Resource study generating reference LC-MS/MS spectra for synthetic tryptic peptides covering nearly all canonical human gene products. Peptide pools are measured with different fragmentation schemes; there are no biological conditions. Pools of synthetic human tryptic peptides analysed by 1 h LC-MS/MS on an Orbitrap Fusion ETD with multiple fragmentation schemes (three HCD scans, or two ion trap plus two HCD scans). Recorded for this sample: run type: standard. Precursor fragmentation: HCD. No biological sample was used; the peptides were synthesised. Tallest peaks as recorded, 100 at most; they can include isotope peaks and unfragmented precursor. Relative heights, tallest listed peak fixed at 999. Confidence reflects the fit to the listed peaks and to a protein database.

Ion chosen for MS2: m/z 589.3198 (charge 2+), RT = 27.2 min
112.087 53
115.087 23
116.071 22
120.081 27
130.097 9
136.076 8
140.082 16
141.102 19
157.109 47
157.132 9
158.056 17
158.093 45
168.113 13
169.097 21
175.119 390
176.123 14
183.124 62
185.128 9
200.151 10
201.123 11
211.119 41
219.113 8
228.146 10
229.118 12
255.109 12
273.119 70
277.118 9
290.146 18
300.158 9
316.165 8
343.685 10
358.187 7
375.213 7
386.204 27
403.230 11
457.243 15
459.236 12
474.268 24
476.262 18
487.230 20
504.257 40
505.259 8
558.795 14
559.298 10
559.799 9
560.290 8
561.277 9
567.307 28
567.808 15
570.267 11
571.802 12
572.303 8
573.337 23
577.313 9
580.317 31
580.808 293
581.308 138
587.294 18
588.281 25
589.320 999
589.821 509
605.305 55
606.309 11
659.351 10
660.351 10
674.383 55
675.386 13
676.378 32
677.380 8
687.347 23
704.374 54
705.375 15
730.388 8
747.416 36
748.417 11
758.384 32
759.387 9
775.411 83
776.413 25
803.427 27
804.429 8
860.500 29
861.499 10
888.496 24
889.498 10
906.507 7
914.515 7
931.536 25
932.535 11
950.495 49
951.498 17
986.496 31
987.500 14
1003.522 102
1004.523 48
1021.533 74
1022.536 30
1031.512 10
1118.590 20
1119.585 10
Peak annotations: 589.320 parent++ | 589.821 parent++ iso1 | 175.119 y1 | 580.808 parent-NH3++ | 581.308 parent-NH3++ iso1 | 1003.522 b9 | 775.411 b7 | 1021.533 y9 | 273.119 y2-NH3 | 674.383 y6 | 605.305 b5 | 704.374 b6 | 112.087 immonium R-NH3 | 950.495 y8 | 1004.523 b9 iso1 | 157.109 y1-H2O | 158.093 y1-NH3 | 211.119 b2-NH3 | 504.257 b4 | 747.416 a7 | 676.378 a6 | 758.384 b7-NH3 | 580.317 parent-H2O++ | 986.496 b9-NH3 | 1022.536 y9 iso1 | 860.500 a8 | 803.427 y7 | 120.081 immonium F | 386.204 y3-NH3 | 776.413 b7 iso1 | 888.496 b8 | 474.268 y4 | 687.347 b6-NH3 | 573.337 y5 | 487.230 b4-NH3 | 587.294 b5-H2O | 290.146 y2 | 476.262 a4 | 951.498 y8 iso1 | 705.375 b6 iso1 | 457.243 y4-NH3 | 176.123 y1 iso1 | 987.500 b9-NH3 iso1 | 675.386 y6 iso1 | 229.118 int. LD | 606.309 b5 iso1 | 748.417 a7 iso1 | 403.230 y3 | 201.123 int. TV | 228.146 b2 | 343.685 b6-H2O++ | 861.499 a8 iso1 | 200.151 a2 | 889.498 b8 iso1 | 759.387 b7-NH3 iso1 | 185.128 int. AL | 157.132 int. AL-CO | 277.118 int. FE | 577.313 a5 | 300.158 int. ALD | 505.259 b4 iso1 | 219.113 int. AF | 677.380 a6 iso1 | 804.429 y7 iso1 | 375.213 b3 | 358.187 b3-NH3
Top hit: RAFETVALDR - 99%
Mods: none
Monoisotopic mass: 1176.6251 Da
Precursor mass error: -0.1 ppm
Observed mass: 1176.625 Da